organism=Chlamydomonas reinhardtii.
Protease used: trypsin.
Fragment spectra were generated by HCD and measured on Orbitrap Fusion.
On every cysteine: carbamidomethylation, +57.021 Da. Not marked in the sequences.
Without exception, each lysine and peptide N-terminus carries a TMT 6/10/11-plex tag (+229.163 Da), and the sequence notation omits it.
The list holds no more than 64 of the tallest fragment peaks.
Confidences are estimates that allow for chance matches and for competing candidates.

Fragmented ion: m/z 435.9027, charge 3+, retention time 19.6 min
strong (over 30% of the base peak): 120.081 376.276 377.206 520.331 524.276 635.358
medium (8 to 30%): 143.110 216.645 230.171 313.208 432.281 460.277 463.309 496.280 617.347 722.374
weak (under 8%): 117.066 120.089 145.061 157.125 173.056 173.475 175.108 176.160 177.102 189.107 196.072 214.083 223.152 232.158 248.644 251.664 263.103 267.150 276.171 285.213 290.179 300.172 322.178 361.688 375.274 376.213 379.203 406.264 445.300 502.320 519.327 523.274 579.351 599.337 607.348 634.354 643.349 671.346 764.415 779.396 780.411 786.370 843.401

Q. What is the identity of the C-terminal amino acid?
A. K, that is, lysine.

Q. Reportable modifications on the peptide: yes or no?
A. Yes, this peptide has oxidation on M1.

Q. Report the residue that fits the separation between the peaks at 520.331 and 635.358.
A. Subtraction gives 115.027, which matches the residue mass of aspartate (D) (115.027).

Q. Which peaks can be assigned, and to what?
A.
376.276	y1 +K
463.309	y2 +S
232.158	y2++
520.331	y3 +G
635.358	y4 +D
377.206	b1 +M(+15.99)
524.276	b2 +F
671.346	b3 +F
786.370	b4 +D
843.401	b5 +G
445.300	y2-H2O
223.152	y2-H2O++
502.320	y3-H2O
251.664	y3-H2O++
617.347	y4-H2O
764.415	y5-H2O
460.277	b2-CH4SO
607.348	b3-CH4SO
722.374	b4-CH4SO
779.396	b5-CH4SO
496.280	a2
643.349	a3
117.066	internal GS-CO
145.061	internal GS
173.056	internal DG
263.103	internal FD
120.081	F immonium
230.171	intact tag

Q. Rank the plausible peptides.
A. M(+15.99)FFDGSK
How sure: 99%

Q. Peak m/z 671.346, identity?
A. m/z 671.346 = b3; the first 3 residues (MFF), charge 1+.

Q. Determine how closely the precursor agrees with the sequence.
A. The error is +1.7 ppm, given a calculated m/z of 435.9020.

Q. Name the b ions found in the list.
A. b1, b2, b3, b4 and b5.